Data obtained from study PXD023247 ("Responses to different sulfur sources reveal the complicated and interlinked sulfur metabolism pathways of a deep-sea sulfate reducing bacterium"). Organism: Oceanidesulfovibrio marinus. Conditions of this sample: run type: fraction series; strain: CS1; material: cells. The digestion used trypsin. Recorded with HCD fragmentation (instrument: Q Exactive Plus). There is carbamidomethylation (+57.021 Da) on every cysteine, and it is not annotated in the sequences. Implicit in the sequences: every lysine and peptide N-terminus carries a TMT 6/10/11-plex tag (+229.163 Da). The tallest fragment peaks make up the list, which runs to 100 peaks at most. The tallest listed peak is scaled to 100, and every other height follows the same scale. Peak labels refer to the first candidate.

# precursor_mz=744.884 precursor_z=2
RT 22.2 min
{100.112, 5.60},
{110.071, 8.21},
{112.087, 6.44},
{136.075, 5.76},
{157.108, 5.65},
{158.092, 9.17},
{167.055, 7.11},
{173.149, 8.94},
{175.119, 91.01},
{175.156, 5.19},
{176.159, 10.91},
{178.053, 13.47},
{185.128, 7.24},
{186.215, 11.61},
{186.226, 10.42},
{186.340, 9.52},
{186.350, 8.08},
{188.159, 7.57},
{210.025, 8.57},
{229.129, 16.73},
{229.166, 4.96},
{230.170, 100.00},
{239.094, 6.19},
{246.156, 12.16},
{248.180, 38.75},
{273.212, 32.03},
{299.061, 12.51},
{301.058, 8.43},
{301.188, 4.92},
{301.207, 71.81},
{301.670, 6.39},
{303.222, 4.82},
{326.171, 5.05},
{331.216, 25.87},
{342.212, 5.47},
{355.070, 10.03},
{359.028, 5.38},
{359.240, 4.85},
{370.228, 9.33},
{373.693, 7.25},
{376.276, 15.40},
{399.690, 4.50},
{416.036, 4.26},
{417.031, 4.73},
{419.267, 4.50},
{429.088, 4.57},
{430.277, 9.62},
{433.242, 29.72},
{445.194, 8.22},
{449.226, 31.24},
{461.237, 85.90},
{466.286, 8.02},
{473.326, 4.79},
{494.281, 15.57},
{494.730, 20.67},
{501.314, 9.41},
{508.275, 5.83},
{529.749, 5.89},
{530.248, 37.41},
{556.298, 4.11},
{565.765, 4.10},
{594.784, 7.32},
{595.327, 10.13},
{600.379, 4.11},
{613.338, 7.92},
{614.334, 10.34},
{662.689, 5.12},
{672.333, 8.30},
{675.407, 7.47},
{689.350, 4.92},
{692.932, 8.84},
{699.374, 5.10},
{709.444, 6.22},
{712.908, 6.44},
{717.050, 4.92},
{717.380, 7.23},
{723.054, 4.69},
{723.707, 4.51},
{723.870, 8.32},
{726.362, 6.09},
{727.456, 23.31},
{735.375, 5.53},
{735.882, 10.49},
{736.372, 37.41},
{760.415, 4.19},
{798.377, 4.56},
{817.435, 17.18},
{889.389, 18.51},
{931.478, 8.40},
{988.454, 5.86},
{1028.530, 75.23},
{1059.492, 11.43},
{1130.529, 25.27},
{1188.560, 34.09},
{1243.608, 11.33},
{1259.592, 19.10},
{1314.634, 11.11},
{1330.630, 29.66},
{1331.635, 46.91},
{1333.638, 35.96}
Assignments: y1 (175.119) | y2 (246.156) | y3 (359.240) | y4 (430.277) | y5 (501.314) | y6 (600.379) | y7 (760.415) | y8 (817.435) | y9 (931.478) | y10 (1028.530) | y11 (1188.560) | y11^2 (594.784) | b1 (301.207) | b2 (461.237) | b4 (672.333) | b6 (889.389) | b7 (988.454) | b8 (1059.492) | b9 (1130.529) | b10 (1243.608) | y1-H2O (157.108) | y1-NH3 (158.092) | y2-NH3 (229.129) | y3-NH3 (342.212) | a1 (273.212) | a2 (433.242) | precursor-H2O^2 (735.882) | precursor-NH3^2 (736.372) | internal-AI (185.128) | imm R-NH3 (112.087) | tag ion (230.170)
Assignment: ACPNGCVAAIAR (prob. 99%)
Mods: only the fixed ones
Formula: C58[13C]4H106N19[15N]O18S2
Explained intensity: 51%
Bonds covered: 11 of 11
From protein: Dissimilatory-type sulfite reductase subunit alpha (dsrA, A0A6P1ZMT0)
Residues: 220-231
Observed mass: 1487.753 Da
Termini: one end was not made by the enzyme
Order taken from the database: none